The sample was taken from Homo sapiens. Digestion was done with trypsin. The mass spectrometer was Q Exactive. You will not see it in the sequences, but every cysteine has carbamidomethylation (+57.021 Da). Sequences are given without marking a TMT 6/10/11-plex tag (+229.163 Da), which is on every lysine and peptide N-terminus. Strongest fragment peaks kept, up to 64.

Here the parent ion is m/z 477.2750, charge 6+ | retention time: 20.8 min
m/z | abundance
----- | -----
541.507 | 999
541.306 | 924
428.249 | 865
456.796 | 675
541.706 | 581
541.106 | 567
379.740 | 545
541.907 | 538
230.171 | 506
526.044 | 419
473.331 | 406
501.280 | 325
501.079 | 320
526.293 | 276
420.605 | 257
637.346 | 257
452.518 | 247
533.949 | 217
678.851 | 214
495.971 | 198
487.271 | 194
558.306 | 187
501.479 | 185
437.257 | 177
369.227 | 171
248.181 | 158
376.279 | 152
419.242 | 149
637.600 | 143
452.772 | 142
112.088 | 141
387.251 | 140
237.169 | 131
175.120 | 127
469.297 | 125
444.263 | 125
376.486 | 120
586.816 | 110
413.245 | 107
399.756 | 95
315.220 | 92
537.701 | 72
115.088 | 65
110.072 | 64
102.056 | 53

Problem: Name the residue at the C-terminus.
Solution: K = lysine.

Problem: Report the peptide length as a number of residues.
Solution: Residue count: 16.

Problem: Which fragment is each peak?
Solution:
ion	m/z
y1 +K	376.279
y2 +P	473.331
y2++	237.169
y3++ +R	315.220
y4++ +E	379.740
y5++ +E	444.263
y9++	678.851
y11+++ +SR	533.949
b3++ +KAD	387.251
b5+++ +KE	420.605
Imm-E	102.056
Imm-R-NH3	112.088
whole tag	230.171

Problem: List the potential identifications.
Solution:
- KADKESRPENEEERPK, 0.99

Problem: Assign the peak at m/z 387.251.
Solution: The peak at m/z 387.251 is the ion b3++, which here means the first 3 residues (KAD), charge 2+.

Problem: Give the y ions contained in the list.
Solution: y1, y2, y3, y4, y5, y9 and y11.

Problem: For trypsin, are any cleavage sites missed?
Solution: missed=2; after K1 and K4.

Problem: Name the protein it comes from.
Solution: Protein XRP2 (RP2, O75695), residues 10 to 25.